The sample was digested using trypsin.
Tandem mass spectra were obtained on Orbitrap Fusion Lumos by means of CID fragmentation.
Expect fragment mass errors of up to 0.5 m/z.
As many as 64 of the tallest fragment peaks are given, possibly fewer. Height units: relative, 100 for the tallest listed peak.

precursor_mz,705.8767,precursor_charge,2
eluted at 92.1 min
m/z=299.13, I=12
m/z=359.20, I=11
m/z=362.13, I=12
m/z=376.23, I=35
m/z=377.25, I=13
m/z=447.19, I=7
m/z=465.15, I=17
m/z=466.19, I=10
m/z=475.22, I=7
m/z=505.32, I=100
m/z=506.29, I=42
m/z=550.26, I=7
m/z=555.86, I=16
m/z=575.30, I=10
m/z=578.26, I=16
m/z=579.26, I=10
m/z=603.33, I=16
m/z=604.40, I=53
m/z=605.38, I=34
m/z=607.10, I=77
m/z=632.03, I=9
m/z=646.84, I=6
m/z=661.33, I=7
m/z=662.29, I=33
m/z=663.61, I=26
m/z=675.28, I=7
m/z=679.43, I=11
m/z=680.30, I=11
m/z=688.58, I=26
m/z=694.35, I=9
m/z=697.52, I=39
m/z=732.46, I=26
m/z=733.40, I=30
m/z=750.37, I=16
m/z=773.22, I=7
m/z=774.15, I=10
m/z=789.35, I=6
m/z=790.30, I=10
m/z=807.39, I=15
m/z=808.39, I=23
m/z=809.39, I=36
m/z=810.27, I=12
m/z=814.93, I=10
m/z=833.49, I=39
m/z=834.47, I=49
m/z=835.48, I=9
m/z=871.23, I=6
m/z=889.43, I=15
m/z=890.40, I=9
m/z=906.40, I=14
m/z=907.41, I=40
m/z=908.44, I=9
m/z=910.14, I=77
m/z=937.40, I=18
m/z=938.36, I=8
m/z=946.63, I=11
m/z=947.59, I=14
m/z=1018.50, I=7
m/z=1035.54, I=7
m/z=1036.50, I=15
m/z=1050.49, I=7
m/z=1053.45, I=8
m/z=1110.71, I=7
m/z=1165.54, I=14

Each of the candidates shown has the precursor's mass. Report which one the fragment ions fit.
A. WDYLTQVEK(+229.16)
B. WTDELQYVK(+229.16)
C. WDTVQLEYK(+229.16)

Candidate A. The b and y ion matches total 12 for A, 4 for B and 2 for C.

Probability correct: 99%
Fragment annotation: y(1)-NH3 = 359.20; y(1) = 376.23; y(1) isotope = 377.25; b(3)-H2O = 447.19; b(3) = 465.15; y(2) = 505.32; y(2) isotope = 506.29; a(4) = 550.26; b(4) = 578.26; y(3) = 604.40; b(5)-H2O = 661.33; b(5) = 679.43; y(4) = 732.46; b(6)-H2O = 789.35; b(6)-NH3 = 790.30; b(6) = 807.39; y(5) = 833.49; b(7)-NH3 = 889.43; b(7)-NH3 isotope = 890.40; b(7) = 906.40; y(6) = 946.63; b(8)-NH3 = 1018.50; b(8) = 1035.54